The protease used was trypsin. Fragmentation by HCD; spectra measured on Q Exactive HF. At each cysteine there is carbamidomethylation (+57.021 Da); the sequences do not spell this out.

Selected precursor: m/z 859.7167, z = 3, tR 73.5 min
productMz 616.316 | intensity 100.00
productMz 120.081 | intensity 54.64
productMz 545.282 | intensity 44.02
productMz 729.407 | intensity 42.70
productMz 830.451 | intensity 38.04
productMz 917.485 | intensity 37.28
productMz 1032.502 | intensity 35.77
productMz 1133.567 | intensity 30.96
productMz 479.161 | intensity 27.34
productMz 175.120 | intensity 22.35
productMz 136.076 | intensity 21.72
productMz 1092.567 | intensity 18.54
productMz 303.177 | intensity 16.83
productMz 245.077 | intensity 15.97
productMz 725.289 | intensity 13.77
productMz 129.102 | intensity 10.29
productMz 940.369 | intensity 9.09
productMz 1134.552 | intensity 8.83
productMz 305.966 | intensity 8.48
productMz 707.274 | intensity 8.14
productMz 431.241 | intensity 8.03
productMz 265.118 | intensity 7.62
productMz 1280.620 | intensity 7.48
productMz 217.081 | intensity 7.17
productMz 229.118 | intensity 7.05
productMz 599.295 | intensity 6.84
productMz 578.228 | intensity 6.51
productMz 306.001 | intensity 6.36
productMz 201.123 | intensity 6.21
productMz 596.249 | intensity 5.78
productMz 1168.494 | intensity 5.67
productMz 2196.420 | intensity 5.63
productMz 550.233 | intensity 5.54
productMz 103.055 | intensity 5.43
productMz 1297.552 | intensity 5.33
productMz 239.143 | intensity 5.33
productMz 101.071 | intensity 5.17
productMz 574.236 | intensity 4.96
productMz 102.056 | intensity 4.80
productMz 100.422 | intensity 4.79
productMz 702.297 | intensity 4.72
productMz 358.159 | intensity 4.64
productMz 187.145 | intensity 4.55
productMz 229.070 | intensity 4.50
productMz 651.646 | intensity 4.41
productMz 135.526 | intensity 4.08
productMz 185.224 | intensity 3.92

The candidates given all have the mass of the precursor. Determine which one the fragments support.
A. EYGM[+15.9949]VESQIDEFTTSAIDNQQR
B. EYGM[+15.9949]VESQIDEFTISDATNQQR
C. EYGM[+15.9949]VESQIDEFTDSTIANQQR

(C)
A count of matched b and y ions gives 11 for A, 11 for B and 15 for C.

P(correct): 99%
What each peak is:
616.316 y5
120.081 imm F
545.282 y4
729.407 y6
830.451 y7
917.485 y8
1032.502 y9
1133.567 y10
479.161 b4-H2O
175.120 y1
136.076 imm Y
303.177 y2
245.077 int(DE)
725.289 b6
940.369 b8
707.274 b6-H2O
431.241 y3
265.118 a2
1280.620 y11
217.081 int(ES)
229.118 int(VE)
599.295 y5-NH3
578.228 b5-H2O
201.123 int(VE-CO)
596.249 b5
1168.494 b10
101.071 imm Q
102.056 a1